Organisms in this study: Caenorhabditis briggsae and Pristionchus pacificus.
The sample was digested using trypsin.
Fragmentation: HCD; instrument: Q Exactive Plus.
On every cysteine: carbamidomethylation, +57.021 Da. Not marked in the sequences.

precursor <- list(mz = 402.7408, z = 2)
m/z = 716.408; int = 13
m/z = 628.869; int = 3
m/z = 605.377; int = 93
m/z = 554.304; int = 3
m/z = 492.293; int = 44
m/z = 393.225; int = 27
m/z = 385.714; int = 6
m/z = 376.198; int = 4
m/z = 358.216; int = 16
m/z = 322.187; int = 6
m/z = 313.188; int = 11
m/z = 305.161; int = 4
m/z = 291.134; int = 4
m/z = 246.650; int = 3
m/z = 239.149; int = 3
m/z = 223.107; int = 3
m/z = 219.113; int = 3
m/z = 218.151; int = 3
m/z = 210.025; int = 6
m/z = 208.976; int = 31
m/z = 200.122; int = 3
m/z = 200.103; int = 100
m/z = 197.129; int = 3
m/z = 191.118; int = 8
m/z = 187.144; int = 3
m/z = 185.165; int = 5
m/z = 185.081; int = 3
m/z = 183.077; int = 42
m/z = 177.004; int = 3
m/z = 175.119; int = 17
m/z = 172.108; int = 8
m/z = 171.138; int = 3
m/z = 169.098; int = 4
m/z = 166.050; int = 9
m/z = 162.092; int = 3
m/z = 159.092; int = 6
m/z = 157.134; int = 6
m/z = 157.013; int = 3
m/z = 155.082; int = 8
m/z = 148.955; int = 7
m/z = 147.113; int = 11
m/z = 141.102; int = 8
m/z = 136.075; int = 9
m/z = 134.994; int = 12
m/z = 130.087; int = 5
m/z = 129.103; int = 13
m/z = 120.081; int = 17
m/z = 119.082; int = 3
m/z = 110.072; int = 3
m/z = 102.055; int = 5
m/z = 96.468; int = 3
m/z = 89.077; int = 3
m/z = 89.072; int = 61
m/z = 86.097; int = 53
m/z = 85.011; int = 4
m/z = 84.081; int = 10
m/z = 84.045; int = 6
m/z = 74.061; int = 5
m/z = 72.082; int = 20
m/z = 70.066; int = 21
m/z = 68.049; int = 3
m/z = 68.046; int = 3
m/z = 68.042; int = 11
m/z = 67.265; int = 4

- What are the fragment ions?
  175.119 (y1+ +R) | 322.187 (y2+ +F) | 393.225 (y3+ +A) | 492.293 (y4+ +V) | 246.650 (y4++) | 605.377 (y5+ +L) | 200.103 (b2+ +AQ) | 313.188 (b3+ +L) | 305.161 (y2-NH3+) | 376.198 (y3-NH3+) | 716.408 (y6-NH3+) | 183.077 (b2-NH3+) | 172.108 (a2+) | 191.118 (AF-CO internal) | 219.113 (AF internal) | 72.082 (immonium V) | 84.045 (immonium Q-NH3) | 86.097 (immonium L/I) | 120.081 (immonium F)

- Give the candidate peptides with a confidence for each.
  AQLVAFR
Probability correct: 98%